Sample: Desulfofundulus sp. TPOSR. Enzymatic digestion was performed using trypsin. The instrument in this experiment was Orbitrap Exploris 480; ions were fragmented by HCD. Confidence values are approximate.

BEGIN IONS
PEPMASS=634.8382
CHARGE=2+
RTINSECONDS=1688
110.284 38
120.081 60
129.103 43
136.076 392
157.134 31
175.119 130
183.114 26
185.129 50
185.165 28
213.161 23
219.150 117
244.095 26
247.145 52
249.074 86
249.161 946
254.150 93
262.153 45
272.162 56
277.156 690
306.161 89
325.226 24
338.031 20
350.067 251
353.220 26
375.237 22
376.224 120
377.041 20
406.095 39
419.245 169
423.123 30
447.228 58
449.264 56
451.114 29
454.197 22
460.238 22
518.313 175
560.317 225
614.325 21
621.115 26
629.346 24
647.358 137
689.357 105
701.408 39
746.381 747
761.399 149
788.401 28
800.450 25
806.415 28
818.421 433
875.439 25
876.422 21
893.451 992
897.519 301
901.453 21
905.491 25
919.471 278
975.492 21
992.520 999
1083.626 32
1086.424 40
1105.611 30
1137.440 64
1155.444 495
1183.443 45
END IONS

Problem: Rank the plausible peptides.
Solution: YIVFGEGQIRS - firm, 99%

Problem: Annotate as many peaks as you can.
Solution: 992.520 is y9 | 893.451 is y8 | 249.161 is a2 | 746.381 is y7 | 277.156 is b2 | 136.076 is imm(Y) | 560.317 is y5 | 376.224 is b3 | 219.150 is internal VF-CO | 689.357 is y6 | 120.081 is imm(F) | 447.228 is y8(2+) | 247.145 is internal VF | 262.153 is y2 | 1105.611 is y10 | 185.165 is internal IV-CO | 244.095 is internal GEG | 875.439 is y8-H2O | 213.161 is internal IV | 375.237 is y3 | 876.422 is b8-H2O | 975.492 is y9-NH3

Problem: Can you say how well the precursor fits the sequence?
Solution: The theoretical value, m/z 634.8353, yields a relative error of +4.5 ppm.

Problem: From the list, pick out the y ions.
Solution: y2, y3, y5, y6, y7, y8, y9 and y10.